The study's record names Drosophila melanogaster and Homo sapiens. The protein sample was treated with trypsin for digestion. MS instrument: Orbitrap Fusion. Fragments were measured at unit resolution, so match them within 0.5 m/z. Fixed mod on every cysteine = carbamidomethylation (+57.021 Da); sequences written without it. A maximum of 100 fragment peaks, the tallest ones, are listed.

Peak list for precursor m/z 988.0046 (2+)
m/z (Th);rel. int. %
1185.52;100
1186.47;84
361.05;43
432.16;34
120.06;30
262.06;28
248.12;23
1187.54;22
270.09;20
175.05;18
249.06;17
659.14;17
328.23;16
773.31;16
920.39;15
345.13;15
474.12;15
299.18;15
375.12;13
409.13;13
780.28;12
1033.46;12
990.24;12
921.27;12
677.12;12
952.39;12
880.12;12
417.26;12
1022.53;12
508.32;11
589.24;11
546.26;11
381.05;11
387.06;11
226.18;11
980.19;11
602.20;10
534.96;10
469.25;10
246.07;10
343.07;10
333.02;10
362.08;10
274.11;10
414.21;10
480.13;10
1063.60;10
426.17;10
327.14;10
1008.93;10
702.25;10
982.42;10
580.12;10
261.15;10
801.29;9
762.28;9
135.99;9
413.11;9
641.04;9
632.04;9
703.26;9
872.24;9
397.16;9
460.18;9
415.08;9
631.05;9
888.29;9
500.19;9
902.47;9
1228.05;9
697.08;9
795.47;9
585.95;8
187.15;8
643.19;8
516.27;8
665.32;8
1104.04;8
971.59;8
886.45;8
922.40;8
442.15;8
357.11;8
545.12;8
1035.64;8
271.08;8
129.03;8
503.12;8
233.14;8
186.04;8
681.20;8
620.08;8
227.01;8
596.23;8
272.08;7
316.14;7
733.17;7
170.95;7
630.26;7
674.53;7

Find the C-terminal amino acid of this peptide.
Arginine, written R.

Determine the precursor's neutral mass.
1973.995 Da. Working: subtract the proton mass 1.00728 from the m/z, then multiply by 2.

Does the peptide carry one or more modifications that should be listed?
No modification to report.

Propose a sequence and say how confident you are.
SCLAMGGLPVSEALDVISR (99%)

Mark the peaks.
y(1) at 175.05 | b(2) at 248.12 | y(2) at 262.06 | a(3) at 333.02 | b(3)-H2O at 343.07 | y(3)-H2O at 357.11 | b(3) at 361.05 | b(3) isotope at 362.08 | y(3) at 375.12 | b(4) at 432.16 | y(4) at 474.12 | b(5)-H2O at 545.12 | y(5) at 589.24 | b(6)-H2O at 602.20 | b(6) at 620.08 | b(7)-H2O at 659.14 | b(7) at 677.12 | y(6) at 702.25 | a(8) at 762.28 | y(7) at 773.31 | y(8) at 902.47 | y(11) at 1185.52 | y(11) isotope at 1186.47

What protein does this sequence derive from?
ATP-dependent RNA helicase abstrakt (abs, Q9V3C0, Drosophila melanogaster), residues 290 to 308.

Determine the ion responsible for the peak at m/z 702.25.
You are looking at y(6) at m/z 702.25, which corresponds to the last 6 residues (LDVISR), charge 1+.